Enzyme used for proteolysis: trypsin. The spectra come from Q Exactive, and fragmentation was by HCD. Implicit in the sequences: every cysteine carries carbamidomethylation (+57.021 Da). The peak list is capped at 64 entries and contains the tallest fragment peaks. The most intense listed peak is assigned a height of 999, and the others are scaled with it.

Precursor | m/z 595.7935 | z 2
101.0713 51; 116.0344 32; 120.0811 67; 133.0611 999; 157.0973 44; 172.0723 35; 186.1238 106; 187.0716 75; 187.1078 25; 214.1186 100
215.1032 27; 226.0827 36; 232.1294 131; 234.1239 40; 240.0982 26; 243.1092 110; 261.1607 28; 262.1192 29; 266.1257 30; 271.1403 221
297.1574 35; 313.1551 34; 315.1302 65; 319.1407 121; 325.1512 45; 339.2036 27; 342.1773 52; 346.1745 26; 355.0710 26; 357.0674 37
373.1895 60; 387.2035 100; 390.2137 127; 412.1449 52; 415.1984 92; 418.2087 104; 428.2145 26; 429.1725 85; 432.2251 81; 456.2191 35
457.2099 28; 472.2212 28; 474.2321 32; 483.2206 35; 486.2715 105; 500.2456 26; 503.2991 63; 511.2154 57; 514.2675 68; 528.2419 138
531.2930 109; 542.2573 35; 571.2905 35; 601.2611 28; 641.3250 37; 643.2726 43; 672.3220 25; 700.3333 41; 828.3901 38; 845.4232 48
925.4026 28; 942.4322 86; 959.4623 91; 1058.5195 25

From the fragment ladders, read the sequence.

From precursor m/z 595.7935 and charge 2+, the neutral mass comes to 1189.572 Da.

y series (read from the C-terminus; start 19.018, water plus a proton):
y1 133.0611: +114.0433 = N
y2 232.1294: +99.0683 = V
y3 346.1745: +114.0451 = N
y4 474.2321: +128.0576 = Q
Subtract the last y ion from the whole peptide (MH+): 716.35 = residues left unassigned

Stepping through the b ions from the N-terminus, beginning from a proton (1.007):
b? 157.0973: +156.0900 = possibly R, or G + V (order not shown)
b? 271.1403: +114.0430 = N
b? 418.2087: +147.0684 = F
b? 531.2930: +113.0843 = L/I
b? 845.4232: +314.1302 = possibly Q + W (order not shown)
b? 959.4623: +114.0391 = N
b? 1058.5195: +99.0572 = V
MH+ - H2O - last b ion: 114.05 = N

The complement of y 474.2321 lies 186.06 from b 531.2930: possibly W, or A + D, or E + G (order not shown)

Putting the steps together: [gap 156.0900]NFL[gap 186.06]QNVN. This is not a full sequence. L is written for L/I.

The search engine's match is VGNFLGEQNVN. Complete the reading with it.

VG weighs 156.090, for the gap of 156.0900.
GE weighs 186.064, for the gap of 186.06.
Calculated mass 1189.573 Da; observed 1189.572 Da.

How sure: 0.99
Marked peaks: 101.0713 -> imm(Q), 116.0344 -> y1-NH3, 120.0811 -> imm(F), 133.0611 -> y1, 157.0973 -> b2, 172.0723 -> int GN, 187.0716 -> int GE, 214.1186 -> y2-H2O, 215.1032 -> y2-NH3, 232.1294 -> y2, 234.1239 -> int NF-CO, 243.1092 -> int QN, 261.1607 -> int FL, 262.1192 -> int NF, 271.1403 -> b3, 315.1302 -> int GEQ, 319.1407 -> int GNF, 342.1773 -> int QNV, 346.1745 -> y3, 390.2137 -> a4, 418.2087 -> b4, 428.2145 -> int LGEQ, 429.1725 -> int GEQN, 432.2251 -> int GNFL, 456.2191 -> y4-H2O, 474.2321 -> y4, 503.2991 -> a5, 514.2675 -> b5-NH3, 531.2930 -> b5, 571.2905 -> b6-NH3, 643.2726 -> y6-NH3, 700.3333 -> b7-NH3, 828.3901 -> b8-NH3, 845.4232 -> b8, 942.4322 -> b9-NH3, 959.4623 -> b9, 1058.5195 -> b10